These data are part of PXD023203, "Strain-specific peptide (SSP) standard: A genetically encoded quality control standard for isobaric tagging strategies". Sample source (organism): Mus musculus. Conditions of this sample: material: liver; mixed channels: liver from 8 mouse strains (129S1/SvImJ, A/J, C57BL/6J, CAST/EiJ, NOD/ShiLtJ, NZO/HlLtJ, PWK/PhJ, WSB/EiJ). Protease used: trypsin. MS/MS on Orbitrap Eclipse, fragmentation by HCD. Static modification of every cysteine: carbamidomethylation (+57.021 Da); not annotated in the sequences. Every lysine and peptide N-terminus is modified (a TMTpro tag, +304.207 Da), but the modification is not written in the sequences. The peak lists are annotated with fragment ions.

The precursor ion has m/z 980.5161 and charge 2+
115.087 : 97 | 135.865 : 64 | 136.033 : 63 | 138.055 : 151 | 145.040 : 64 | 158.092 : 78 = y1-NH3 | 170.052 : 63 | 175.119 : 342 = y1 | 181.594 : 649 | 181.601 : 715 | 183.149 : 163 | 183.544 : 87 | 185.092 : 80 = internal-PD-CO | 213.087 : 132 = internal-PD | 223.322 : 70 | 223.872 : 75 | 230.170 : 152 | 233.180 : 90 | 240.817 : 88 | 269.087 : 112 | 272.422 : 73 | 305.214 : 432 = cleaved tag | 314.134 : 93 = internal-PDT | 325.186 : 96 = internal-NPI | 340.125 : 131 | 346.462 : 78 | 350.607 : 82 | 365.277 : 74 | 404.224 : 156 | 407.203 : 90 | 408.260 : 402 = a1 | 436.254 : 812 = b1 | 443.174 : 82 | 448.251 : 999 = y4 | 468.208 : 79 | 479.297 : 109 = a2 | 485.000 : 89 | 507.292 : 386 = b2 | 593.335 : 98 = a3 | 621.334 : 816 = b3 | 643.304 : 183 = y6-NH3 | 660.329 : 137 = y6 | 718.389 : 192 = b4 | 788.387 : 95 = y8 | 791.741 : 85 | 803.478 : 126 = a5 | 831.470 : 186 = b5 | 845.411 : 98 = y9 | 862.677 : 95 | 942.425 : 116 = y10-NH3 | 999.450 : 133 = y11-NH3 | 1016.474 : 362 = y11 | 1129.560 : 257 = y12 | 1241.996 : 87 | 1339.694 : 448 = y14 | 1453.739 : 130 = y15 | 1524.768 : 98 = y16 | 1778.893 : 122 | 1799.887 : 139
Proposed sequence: MANPIIGNGGAPDTTAR 99%
Modified residues: only the fixed ones
Formula: C76[13C]7H139N23[15N]2O27S
Theoretical neutral mass: 1959.0168 Da
Precursor error: +0.4 ppm
Share of listed intensity explained: 64%
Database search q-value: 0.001
From protein: Carbamoyl-phosphate synthase [ammonia], mitochondrial (Cps1, Q8C196)
Position in protein: 96-112
Species: Mus musculus
Observed mass: 1959.018 Da
Peptide ends: one end was not made by the enzyme